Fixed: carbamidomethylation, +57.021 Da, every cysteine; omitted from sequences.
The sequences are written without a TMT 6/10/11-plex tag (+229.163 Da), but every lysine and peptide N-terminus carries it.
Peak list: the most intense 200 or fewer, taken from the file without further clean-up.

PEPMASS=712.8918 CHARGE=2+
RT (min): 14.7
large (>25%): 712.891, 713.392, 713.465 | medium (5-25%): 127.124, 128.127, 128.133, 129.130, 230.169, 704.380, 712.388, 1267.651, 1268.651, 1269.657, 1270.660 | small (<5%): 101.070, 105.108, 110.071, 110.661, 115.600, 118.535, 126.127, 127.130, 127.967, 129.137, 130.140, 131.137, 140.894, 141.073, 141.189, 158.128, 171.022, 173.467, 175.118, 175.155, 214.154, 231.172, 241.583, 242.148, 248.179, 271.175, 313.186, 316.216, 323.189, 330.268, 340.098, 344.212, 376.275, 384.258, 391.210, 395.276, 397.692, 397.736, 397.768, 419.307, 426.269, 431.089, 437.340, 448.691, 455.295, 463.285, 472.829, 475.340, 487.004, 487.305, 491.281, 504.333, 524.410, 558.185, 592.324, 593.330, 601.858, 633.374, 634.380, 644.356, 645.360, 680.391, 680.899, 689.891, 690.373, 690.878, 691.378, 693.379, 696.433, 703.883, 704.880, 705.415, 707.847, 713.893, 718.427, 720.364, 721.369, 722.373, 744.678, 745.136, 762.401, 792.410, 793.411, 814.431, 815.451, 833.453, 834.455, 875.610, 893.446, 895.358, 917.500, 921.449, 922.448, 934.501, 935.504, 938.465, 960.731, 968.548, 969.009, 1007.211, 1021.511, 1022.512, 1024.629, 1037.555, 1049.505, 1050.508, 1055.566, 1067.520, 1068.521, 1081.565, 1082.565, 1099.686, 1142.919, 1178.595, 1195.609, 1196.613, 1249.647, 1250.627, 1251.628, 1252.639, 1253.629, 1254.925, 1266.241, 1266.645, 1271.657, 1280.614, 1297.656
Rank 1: NFTEAEQK
Match probability: 99%
Elemental formula: C57[13C]8H103N13[15N]2O20 | Precursor error: -1.6 ppm | Bonds covered: 7 of 7 | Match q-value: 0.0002 | Source protein: Fatty acid synthase subunit alpha (CTHT_0037740, G0S866) | Protein positions: 1766-1773 | Neutral mass: 1423.769 Da | Order not shown by the fragments: none
Peaks accounted for: 101.070 = Imm-Q; 126.127 = reporter; 127.124 = reporter; 127.130 = reporter; 128.127 = reporter; 128.133 = reporter; 129.130 = reporter; 129.137 = reporter; 130.140 = reporter; 131.137 = reporter; 230.169 = cleaved tag; 231.172 = cleaved tag isotope; 316.216 = a(1); 344.212 = b(1); 376.275 = y(1); 463.285 = a(2); 487.305 = y(2)-NH3; 491.281 = b(2); 504.333 = y(2); 592.324 = b(3); 593.330 = b(3) isotope; 633.374 = y(3); 634.380 = y(3) isotope; 693.379 = a(4); 703.883 = p-H2O++; 704.380 = p-NH3++; 704.880 = p-NH3++ isotope; 712.891 = p++; 713.392 = p++ isotope; 713.893 = p++ 2nd isotope; 721.369 = b(4); 722.373 = b(4) isotope; 792.410 = b(5); 793.411 = b(5) isotope; 815.451 = y(5)-H2O; 833.453 = y(5); 834.455 = y(5) isotope; 921.449 = b(6); 922.448 = b(6) isotope; 934.501 = y(6); 935.504 = y(6) isotope; 1021.511 = a(7); 1022.512 = a(7) isotope; 1049.505 = b(7); 1050.508 = b(7) isotope; 1081.565 = y(7); 1082.565 = y(7) isotope

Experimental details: The analysed material came from Thermochaetoides thermophila. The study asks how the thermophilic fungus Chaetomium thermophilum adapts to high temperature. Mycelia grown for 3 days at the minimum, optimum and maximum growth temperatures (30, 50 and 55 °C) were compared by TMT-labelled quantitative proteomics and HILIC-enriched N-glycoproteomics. Proteolysis: trypsin. Fragmentation: HCD; instrument: Q Exactive Plus.